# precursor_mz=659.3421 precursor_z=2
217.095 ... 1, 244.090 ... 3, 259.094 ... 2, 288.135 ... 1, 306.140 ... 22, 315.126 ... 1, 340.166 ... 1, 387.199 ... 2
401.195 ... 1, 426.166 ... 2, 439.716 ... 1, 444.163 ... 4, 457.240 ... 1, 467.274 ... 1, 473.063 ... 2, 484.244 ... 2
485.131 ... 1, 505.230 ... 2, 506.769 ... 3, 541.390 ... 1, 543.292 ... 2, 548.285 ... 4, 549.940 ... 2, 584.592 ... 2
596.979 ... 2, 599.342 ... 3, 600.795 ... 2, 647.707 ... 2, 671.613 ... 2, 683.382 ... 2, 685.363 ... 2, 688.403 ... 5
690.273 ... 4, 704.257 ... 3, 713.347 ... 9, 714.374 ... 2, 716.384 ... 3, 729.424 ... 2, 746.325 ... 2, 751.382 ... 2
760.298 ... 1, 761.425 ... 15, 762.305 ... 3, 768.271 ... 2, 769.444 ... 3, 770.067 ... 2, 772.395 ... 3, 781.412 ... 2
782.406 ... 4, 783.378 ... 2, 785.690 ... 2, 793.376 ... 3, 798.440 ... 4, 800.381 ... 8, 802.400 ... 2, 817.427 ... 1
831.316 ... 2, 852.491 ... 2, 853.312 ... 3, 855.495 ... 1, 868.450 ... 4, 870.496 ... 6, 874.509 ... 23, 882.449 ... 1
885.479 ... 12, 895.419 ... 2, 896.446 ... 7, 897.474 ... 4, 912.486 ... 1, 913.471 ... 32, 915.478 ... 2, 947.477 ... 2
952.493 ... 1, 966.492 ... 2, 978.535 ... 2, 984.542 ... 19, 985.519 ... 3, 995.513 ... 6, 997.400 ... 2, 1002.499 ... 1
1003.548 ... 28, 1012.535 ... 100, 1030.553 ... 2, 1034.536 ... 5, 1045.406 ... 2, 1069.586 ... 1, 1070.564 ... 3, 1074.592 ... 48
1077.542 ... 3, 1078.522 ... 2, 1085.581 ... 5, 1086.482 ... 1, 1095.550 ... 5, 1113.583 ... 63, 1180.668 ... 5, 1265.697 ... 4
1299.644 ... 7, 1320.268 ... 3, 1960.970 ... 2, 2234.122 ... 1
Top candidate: DQAEIRSLVTW
Confidence in the match: 0.99
PTMs: none | Elemental formula: C58H92N16O19 | Calculated mass: 1316.6725 Da | Precursor mass error: -2.1 ppm | Intensity explained: 72% | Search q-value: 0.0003 | Neutral mass: 1316.670 Da | Order taken from the database: D1-Q2
Marked peaks:
y2	306.140
y6	761.425
y7	874.509
y8	1003.548
y9	1074.592
b2	244.090
b3	315.126
b4	444.163
b6	713.347
b7	800.381
b8	913.471
b8^2	457.240
b9	1012.535
b9^2	506.769
b10	1113.583
y2-H2O	288.135
y3-H2O	387.199
y8-H2O	985.519
b4-H2O	426.166
b8-NH3	896.446
b9-NH3	995.513
b10-H2O	1095.550
b10-H2O^2	548.285
a6	685.363
a7	772.395
a8	885.479
a9	984.542
a10	1085.581

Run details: This one is from Homo sapiens. Experimental condition: material: pleural effusion cells; clinical group: epithelioid malignant pleural mesothelioma; extract: HLA class I peptides (W6/32 immunoprecipitation). The samples were not digested with a protease. Data were collected on Bruker Daltonics timsTOF series.